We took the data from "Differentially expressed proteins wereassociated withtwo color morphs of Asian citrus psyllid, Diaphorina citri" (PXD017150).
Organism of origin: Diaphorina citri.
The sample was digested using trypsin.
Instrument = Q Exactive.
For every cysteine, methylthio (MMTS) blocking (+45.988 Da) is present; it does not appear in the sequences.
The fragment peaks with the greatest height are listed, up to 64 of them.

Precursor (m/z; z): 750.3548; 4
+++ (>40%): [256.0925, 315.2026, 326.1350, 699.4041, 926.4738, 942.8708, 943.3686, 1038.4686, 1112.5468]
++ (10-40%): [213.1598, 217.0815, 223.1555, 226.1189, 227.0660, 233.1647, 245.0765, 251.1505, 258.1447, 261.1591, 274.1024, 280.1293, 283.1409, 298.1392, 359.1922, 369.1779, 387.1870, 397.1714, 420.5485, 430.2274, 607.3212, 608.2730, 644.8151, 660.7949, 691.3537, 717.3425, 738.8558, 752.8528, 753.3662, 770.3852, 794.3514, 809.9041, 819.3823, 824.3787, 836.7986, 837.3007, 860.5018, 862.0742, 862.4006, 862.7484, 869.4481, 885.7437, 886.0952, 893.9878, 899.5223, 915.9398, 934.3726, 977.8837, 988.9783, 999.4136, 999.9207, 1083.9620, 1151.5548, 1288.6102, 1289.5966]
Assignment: EDVALNENHFYQHIHLPFWMNSEK, good, 90%
Modified residues: none | Formula: C137H192N36O39S | Mass error: +1.1 ppm | Matched intensity: 28% | Cleavages seen: 10 of 23 | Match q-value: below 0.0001 | From protein: Allergen Cr-PI (LOC103514781, A0A1S4EI64) | Species: Diaphorina citri | Observed mass: 2997.390 Da | Residues the ladder does not order: E1-D2, N6-H9, F10-I14, P17-F18, M20-K24
Peak labels:
- a2, 217.0815
- b2-H2O, 227.0660
- b2, 245.0765
- y2-H2O, 258.1447
- b3-H2O, 326.1350
- b4-H2O, 397.1714
- y5, 608.2730
- y10(2+), 644.8151
- y6, 794.3514
- y19(3+), 824.3787
- y20(3+), 862.0742
- y21(3+), 885.7437
- y15(2+), 988.9783
- y8, 1038.4686
- y9, 1151.5548
- y10, 1288.6102